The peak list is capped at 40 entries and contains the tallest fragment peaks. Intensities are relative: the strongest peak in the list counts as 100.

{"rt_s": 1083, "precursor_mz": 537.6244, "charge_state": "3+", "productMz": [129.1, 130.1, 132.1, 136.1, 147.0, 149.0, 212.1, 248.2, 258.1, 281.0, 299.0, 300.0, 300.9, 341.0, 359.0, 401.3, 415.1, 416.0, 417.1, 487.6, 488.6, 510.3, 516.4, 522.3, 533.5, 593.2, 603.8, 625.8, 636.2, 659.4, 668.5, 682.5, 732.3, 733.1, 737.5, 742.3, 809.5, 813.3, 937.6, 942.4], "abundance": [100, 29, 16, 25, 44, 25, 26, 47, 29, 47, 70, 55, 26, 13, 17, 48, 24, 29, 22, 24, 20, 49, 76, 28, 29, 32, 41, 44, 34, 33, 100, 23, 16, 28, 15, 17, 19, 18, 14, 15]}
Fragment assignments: {"y11^2": 668.5, "y1-H2O": 129.1, "y7^2": 401.3, "y2": 248.2, "b10^2": 625.8, "y1": 147.0, "y10^2": 603.8, "b2-H2O": 258.1, "b12^2": 733.1, "y9^2": 522.3, "immonium Y": 136.1, "b11^2": 682.5, "y12^2": 732.3, "b5^2": 341.0}
Top candidate: M(ox)KEYLEGRNLITK
Confidence in the match: confident
Other contenders: none
Mods: oxidation on M1 | Formula: C70H119N19O22S | Precursor error: +1.0 ppm | Matched intensity: 43% | Bond coverage: 9 of 12 | Protein: SLIT-ROBO Rho GTPase-activating protein 2 (Srgap2, Q91Z67) | Precursor neutral mass: 1609.851 Da | Stretches of unproven order: G7-L10

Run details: Sampled organism(s): Mus musculus. Conditions of this sample: strain: Swiss; material: brain synaptic membrane fraction; time: postnatal day 15; extract: co-immunoprecipitation, on-bead tryptic digest. Digestion: trypsin. The instrument in this experiment was Orbitrap Fusion; ions were fragmented by HCD. MS2 resolution: low (0.5 m/z tolerance).